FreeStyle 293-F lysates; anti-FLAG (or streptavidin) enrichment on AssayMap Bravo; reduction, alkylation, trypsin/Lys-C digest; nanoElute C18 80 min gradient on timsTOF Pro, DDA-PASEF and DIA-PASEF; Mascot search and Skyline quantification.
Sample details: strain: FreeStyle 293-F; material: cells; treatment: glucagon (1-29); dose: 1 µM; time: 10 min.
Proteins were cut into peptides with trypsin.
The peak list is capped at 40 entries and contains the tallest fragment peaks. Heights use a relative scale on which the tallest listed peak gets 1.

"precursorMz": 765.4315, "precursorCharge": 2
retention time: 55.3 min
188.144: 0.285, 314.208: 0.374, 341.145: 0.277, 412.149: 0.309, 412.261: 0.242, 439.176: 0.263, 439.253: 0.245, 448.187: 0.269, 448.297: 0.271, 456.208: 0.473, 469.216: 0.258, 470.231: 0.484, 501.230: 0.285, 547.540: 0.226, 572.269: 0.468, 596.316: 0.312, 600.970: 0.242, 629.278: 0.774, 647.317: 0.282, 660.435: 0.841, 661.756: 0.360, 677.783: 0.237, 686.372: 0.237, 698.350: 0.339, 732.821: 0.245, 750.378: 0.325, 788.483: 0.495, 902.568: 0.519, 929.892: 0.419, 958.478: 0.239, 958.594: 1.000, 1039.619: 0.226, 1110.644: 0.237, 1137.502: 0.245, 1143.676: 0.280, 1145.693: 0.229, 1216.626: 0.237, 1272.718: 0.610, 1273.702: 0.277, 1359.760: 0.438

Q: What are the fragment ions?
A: {"660.435": "y6", "788.483": "y7 +Q", "958.594": "y9 +GI", "1143.676": "y11 +NA", "1272.718": "y12 +E", "1359.760": "y13 +S", "501.230": "b4", "572.269": "b5 +A", "314.208": "internal-SLL"}

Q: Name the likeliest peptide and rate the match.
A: (+57.02)-LSENAGIQSLLLSK
Posterior probability: 0.85
Other candidates: something else (prob. 0.15)

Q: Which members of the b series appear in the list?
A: b4 and b5.

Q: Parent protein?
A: Ankycorbin (RAI14, Q9P0K7), residues 227 to 240.

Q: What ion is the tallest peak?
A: The annotation at m/z 958.594 is y9, which stands for the last 9 residues (GIQSLLLSK), charge 1+.